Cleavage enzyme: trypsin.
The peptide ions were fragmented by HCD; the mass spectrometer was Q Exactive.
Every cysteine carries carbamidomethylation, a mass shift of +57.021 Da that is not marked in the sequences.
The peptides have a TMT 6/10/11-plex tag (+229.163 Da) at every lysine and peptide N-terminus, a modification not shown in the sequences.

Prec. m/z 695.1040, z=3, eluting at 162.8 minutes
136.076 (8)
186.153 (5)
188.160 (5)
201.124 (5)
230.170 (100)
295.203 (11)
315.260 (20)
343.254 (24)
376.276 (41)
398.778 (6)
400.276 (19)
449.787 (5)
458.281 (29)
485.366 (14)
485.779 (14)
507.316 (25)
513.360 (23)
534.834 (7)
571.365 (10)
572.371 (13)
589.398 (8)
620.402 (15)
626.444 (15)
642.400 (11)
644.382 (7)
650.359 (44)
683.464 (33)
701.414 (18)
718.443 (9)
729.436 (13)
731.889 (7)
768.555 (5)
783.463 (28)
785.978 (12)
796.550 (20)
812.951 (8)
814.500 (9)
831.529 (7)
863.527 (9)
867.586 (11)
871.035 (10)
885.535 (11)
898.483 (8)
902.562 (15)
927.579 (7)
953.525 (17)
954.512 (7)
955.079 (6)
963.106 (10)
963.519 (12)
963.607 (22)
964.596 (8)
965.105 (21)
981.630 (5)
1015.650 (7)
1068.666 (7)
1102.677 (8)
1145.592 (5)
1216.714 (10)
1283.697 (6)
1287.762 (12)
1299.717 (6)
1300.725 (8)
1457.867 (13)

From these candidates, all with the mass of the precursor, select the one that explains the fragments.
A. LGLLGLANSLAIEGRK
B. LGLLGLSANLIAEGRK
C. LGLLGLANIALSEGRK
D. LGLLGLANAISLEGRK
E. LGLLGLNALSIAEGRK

A = LGLLGLANSLAIEGRK. Matching b and y ions: 24 for A, 19 for B, 20 for C, 21 for D and 19 for E.

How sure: 0.99
Assigned peaks: 376.276 y1; 589.398 y3; 295.203 y3(2+); 718.443 y4; 831.529 y5; 902.562 y6; 1015.650 y7; 1102.677 y8; 1216.714 y9; 1287.762 y10; 644.382 y10(2+); 1457.867 y12; 729.436 y12(2+); 785.978 y13(2+); 871.035 y15(2+); 343.254 b1; 400.276 b2; 513.360 b3; 626.444 b4; 683.464 b5; 796.550 b6; 867.586 b7; 981.630 b8; 1068.666 b9; 572.371 y3-NH3; 701.414 y4-NH3; 814.500 y5-NH3; 885.535 y6-NH3; 964.596 b8-NH3; 315.260 a1; 485.366 a3; 768.555 a6; 201.124 internal SL; 230.170 whole tag